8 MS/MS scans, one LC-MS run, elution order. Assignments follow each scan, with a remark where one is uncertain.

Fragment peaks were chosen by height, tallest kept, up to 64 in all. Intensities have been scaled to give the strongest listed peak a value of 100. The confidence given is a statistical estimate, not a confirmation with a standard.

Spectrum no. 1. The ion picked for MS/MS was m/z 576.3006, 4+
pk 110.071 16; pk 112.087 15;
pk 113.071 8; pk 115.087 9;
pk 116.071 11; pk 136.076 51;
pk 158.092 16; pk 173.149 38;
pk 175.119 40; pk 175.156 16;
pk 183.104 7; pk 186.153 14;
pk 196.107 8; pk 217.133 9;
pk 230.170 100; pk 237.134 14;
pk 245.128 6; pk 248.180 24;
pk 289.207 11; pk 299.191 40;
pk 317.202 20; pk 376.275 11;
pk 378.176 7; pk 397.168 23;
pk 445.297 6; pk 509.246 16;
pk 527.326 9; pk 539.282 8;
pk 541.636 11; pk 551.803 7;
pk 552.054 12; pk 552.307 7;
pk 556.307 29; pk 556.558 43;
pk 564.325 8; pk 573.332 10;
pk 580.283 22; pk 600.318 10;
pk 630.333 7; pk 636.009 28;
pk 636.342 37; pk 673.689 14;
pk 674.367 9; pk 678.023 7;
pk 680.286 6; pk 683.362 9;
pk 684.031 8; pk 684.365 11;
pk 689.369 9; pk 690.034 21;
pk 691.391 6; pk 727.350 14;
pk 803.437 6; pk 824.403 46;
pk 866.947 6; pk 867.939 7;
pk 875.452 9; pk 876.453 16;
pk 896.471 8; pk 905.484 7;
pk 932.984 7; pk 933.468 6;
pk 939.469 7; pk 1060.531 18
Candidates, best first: {"(tmt)-S(ph)PGETSK(tmt)PRPFAGGGYR": "medium", "(tmt)-SPGET(ph)SK(tmt)PRPFAGGGYR": "very low"}
The peaks do not settle the modification site.
Protein's organism: Homo sapiens
What each peak is (top candidate):
112.087 imm R-NH3
136.076 imm Y
158.092 y1-NH3+
175.119 y1+
230.170 cleaved tag
378.176 y3-NH3+
397.168 b1+
509.246 y5+
539.282 y10++
541.636 y13+++
551.803 prec-H3PO4++++
552.054 prec-H3PO4++++ isotope
552.307 prec-H3PO4++++ 2nd isotope
564.325 b7-H3PO4++
580.283 y6+
636.009 y16+++
636.342 y16+++ isotope
680.286 b4+
683.362 b5-H3PO4+
727.350 y7+
803.437 y13-NH3++
824.403 y8+
896.471 y15-NH3++
1060.531 y10-NH3+

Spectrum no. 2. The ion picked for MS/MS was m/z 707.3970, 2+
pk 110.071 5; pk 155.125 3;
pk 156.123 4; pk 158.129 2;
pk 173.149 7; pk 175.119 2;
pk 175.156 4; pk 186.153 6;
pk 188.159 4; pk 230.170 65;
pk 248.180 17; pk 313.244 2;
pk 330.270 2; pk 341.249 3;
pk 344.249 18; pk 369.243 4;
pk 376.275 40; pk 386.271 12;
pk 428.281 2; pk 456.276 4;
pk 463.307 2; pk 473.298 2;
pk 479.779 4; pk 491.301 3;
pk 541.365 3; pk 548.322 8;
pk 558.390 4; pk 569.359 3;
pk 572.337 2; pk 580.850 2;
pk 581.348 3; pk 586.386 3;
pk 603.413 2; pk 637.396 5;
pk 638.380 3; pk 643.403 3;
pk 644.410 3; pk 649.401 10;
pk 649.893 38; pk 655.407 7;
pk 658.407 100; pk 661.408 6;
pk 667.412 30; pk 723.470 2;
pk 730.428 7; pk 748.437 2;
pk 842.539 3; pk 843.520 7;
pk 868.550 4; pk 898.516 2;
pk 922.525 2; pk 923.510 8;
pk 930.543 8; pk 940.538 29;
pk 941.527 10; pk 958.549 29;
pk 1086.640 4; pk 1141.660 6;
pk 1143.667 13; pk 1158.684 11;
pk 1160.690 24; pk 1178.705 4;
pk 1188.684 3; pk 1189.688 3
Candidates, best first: {"(tmt)-RSLS(ph)LGDK(tmt)": "high"}
Chemical formula: C52[13C]8H107N14[15N]2O20P
Share of listed intensity explained: 48%
Protein's organism: Homo sapiens
What each peak is:
230.170 cleaved tag
376.275 y1+
386.271 b1+
456.276 b2-NH3+
473.298 b2+
491.301 y2+
548.322 y3+
558.390 a3+
569.359 b3-NH3+
586.386 b3+
655.407 b4-H3PO4+
658.407 prec-H3PO4++
661.408 y4+
730.428 y5-H3PO4+
930.543 y7-H3PO4+
940.538 b7-H3PO4+

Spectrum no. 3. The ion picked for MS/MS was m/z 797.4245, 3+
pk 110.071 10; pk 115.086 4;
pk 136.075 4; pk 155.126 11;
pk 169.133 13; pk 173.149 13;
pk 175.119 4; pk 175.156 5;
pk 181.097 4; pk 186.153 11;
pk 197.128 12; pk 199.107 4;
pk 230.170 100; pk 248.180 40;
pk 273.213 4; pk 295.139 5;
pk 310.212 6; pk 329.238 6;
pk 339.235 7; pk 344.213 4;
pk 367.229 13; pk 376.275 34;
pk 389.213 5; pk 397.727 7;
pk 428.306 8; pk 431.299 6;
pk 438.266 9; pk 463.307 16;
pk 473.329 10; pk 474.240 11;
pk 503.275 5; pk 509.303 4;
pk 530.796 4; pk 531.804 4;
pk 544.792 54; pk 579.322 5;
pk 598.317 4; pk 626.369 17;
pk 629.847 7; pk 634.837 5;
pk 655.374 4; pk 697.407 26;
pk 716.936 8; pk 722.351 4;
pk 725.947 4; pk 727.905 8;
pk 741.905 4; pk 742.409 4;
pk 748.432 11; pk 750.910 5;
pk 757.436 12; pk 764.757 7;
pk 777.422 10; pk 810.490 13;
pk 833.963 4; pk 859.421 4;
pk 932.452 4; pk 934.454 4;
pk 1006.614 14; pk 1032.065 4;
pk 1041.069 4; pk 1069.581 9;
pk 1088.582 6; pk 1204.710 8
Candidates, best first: {"(tmt)-HAAERPGGT(ph)PTPVIAYSK(tmt)": "high"}
Chemical formula: C98[13C]8H171N26[15N]2O32P
Share of listed intensity explained: 61%
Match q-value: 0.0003
Protein's organism: Homo sapiens
What each peak is:
110.071 imm H
136.075 imm Y
169.133 internal-PV-CO
181.097 internal-PT-H2O
197.128 internal-PV
199.107 internal-PT
230.170 cleaved tag
310.212 internal-PVI
339.235 a1+
367.229 b1+
376.275 y1+
389.213 b5-NH3++
397.727 b5++
438.266 b2+
463.307 y2+
503.275 b8++
509.303 b3+
544.792 b9-H3PO4++
626.369 y3+
697.407 y4+
741.905 b13-H3PO4++
742.409 b13-H3PO4++ isotope
777.422 b5-NH3+
810.490 y5+
833.963 b15-H3PO4++
1006.614 y7+
1088.582 b9-H3PO4+
1204.710 y9+

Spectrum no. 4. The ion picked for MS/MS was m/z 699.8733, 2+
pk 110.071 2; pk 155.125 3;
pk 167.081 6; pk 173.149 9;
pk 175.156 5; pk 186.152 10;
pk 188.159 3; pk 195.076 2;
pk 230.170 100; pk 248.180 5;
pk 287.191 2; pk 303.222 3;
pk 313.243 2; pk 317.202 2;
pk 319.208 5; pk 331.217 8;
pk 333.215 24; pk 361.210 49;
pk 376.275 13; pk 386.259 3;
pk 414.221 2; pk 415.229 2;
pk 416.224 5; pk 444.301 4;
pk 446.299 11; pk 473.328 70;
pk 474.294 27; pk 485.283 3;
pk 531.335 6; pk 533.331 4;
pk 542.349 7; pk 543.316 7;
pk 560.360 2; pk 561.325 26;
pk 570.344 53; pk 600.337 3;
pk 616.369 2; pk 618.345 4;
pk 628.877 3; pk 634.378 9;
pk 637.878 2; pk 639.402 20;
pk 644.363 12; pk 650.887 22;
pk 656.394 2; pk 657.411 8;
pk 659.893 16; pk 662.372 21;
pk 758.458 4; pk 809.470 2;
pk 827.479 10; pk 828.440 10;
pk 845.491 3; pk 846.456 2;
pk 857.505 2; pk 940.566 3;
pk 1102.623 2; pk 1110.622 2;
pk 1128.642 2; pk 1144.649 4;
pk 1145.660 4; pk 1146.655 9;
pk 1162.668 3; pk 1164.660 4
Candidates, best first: {"(tmt)-MISTPS(ph)PK(tmt)": "low", "(tmt)-MIST(ph)PSPK(tmt)": "very low", "(tmt)-MIS(ph)TPSPK(tmt)": "very low"}
The peaks do not settle the modification site.
Protein's organism: Homo sapiens
What each peak is (top candidate):
230.170 cleaved tag
333.215 a1+
361.210 b1+
376.275 y1+
446.299 a2+
473.328 y2+
474.294 b2+
533.331 a3+
542.349 y3-H3PO4+
543.316 b3-H2O+
561.325 b3+
634.378 a4+
639.402 y4-H3PO4+
644.363 b4-H2O+
650.887 prec-H3PO4++
662.372 b4+
827.479 y6-H3PO4+
828.440 b6-H3PO4+
940.566 y7-H3PO4+

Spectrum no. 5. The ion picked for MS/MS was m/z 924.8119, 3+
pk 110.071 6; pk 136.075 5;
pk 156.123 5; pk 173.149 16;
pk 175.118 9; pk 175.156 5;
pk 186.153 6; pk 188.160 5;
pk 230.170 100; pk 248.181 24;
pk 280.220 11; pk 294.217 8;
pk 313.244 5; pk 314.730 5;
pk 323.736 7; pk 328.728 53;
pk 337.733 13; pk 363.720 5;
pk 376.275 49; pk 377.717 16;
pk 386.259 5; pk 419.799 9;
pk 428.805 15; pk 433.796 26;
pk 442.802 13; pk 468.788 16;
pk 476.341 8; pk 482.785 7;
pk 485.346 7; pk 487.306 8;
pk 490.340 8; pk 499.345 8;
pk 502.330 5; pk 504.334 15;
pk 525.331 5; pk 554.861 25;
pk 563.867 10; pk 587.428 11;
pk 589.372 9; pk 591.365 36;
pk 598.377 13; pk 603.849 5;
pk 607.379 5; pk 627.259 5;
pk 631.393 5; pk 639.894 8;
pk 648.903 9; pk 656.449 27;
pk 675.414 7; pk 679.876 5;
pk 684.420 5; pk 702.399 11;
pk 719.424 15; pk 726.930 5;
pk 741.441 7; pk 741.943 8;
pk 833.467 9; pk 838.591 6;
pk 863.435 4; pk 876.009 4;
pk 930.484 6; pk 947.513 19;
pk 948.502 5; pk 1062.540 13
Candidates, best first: {"(tmt)-K(tmt)S(ph)PLIESTANMDNNQSQK(tmt)": "high"}
Chemical formula: C105[13C]12H198N28[15N]3O41PS
Share of listed intensity explained: 63%
Protein's organism: Homo sapiens
What each peak is:
230.170 cleaved tag
294.217 b1++
328.728 b2-H3PO4++
376.275 y1+
377.717 b2++
433.796 b4-H3PO4++
482.785 b4++
487.306 y2-NH3+
490.340 b5-H3PO4++
504.334 y2+
554.861 b6-H3PO4++
587.428 b1+
591.365 y3+
598.377 b7-H3PO4++
603.849 b6++
648.903 b8-H3PO4++
656.449 b2-H3PO4+
684.420 b9-H3PO4++
702.399 y4-NH3+
719.424 y4+
741.441 b10-H3PO4++
741.943 b10-H3PO4++ isotope
833.467 y5+
930.484 y6-NH3+
947.513 y6+
1062.540 y7+

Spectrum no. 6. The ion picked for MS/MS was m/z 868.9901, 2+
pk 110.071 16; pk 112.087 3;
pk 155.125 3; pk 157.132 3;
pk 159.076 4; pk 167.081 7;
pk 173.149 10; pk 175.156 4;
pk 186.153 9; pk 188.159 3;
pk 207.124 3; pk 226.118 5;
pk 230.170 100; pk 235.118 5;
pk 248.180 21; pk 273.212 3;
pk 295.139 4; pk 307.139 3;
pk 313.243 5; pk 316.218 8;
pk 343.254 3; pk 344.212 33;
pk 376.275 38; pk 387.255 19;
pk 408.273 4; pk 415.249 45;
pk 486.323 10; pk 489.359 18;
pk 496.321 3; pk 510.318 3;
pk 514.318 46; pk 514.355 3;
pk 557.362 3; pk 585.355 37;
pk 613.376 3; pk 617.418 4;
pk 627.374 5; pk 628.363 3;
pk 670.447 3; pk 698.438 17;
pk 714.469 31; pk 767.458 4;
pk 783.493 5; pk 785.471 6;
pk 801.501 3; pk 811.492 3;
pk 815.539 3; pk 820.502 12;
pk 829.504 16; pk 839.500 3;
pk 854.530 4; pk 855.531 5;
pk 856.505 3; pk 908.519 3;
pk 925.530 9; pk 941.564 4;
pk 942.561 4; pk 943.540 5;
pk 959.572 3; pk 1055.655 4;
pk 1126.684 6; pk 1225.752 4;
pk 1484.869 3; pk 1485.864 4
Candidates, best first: {"(tmt)-NAVALSAS(ph)PQLK(tmt)": "high"}
Chemical formula: C68[13C]8H132N17[15N]2O24P
Share of listed intensity explained: 69%
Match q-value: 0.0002
Protein's organism: Homo sapiens
What each peak is:
159.076 internal-SA
226.118 internal-PQ
230.170 cleaved tag
316.218 a1+
344.212 b1+
376.275 y1+
387.255 a2+
415.249 b2+
486.323 a3+
489.359 y2+
514.318 b3+
557.362 a4+
585.355 b4+
617.418 y3+
670.447 a5+
698.438 b5+
714.469 y4+
767.458 b6-H2O+
783.493 y5-H3PO4+
785.471 b6+
854.530 y6-H3PO4+
856.505 b7+
925.530 b8-H3PO4+
941.564 y7-H3PO4+
942.561 y7-H3PO4+ isotope

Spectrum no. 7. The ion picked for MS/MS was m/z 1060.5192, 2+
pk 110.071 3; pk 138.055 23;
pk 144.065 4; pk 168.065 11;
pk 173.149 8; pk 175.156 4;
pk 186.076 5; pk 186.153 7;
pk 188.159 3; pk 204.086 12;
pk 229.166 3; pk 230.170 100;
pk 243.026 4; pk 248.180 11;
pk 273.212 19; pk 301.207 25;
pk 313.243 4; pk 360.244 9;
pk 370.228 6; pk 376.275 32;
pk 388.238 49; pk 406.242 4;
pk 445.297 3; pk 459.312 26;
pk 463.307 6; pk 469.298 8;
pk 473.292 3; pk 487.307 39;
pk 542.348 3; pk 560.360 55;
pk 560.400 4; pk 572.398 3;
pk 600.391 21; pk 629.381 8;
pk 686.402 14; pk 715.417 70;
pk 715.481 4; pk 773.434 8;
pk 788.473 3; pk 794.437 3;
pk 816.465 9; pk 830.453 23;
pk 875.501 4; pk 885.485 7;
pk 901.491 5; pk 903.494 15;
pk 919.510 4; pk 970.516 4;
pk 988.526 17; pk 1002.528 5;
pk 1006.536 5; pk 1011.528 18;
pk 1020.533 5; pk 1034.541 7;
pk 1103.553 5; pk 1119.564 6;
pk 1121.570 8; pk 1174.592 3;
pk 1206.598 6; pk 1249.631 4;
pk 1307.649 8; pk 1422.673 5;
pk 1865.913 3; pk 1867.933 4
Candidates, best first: {"(tmt)-ASVLDTSMSAGSGS(ph)PSK(tmt)": "high"}
Chemical formula: C79[13C]8H149N20[15N]2O34PS
Share of listed intensity explained: 82%
Protein's organism: Homo sapiens
What each peak is:
230.170 cleaved tag
273.212 a1+
301.207 b1+
360.244 a2+
370.228 b2-H2O+
376.275 y1+
388.238 b2+
445.297 y2-H2O+
459.312 a3+
463.307 y2+
469.298 b3-H2O+
487.307 b3+
542.348 y3-H2O+
560.360 y3+
572.398 a4+
600.391 b4+
629.381 y4-H3PO4+
686.402 y5-H3PO4+
715.417 b5+
773.434 y6-H3PO4+
788.473 a6+
816.465 b6+
830.453 y7-H3PO4+
875.501 a7+
885.485 b7-H2O+
901.491 y8-H3PO4+
903.494 b7+
988.526 y9-H3PO4+
1006.536 a8+
1011.528 prec-H3PO4++
1034.541 b8+
1103.553 b9-H2O+
1119.564 y10-H3PO4+
1121.570 b9+
1174.592 b10-H2O+
1206.598 y11-H3PO4+
1249.631 b11+
1307.649 y12-H3PO4+
1422.673 y13-H3PO4+

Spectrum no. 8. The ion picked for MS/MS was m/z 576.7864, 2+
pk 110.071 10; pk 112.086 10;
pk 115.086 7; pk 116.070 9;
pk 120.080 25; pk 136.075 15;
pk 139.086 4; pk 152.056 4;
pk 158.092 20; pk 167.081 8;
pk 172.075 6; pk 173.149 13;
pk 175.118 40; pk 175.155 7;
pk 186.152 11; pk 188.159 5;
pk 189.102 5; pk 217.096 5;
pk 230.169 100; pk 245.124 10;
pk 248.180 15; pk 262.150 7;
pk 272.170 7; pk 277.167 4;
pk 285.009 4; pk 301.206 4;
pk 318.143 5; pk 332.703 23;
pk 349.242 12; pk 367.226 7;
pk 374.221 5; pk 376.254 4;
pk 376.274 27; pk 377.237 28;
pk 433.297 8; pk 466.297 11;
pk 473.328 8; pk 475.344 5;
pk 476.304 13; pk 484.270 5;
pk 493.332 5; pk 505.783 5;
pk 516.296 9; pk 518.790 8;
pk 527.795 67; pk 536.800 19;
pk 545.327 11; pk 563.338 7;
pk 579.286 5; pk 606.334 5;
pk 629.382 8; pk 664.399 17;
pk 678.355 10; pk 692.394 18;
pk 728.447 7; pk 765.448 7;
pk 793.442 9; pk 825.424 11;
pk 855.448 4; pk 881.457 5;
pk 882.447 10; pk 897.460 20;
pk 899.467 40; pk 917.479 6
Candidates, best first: {"(tmt)-FVS(ph)FTSR": "low", "(tmt)-FVSFT(ph)SR": "low"}
The peaks do not settle the modification site.
Protein's organism: Homo sapiens
What each peak is (top candidate):
112.086 imm R-NH3
120.080 imm F
158.092 y1-NH3+
175.118 y1+
230.169 cleaved tag
245.124 y2-NH3+
262.150 y2+
349.242 a1+
377.237 b1+
476.304 b2+
527.795 prec-H3PO4++
545.327 b3-H3PO4+
579.286 y5-H3PO4+
678.355 y6-H3PO4+
692.394 b4-H3PO4+
793.442 b5-H3PO4+

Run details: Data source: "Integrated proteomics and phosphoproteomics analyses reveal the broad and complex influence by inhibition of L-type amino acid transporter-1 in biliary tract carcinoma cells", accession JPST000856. In terms of species, the sample is from Homo sapiens. Proteins were proteolysed with trypsin. Measured on Q Exactive.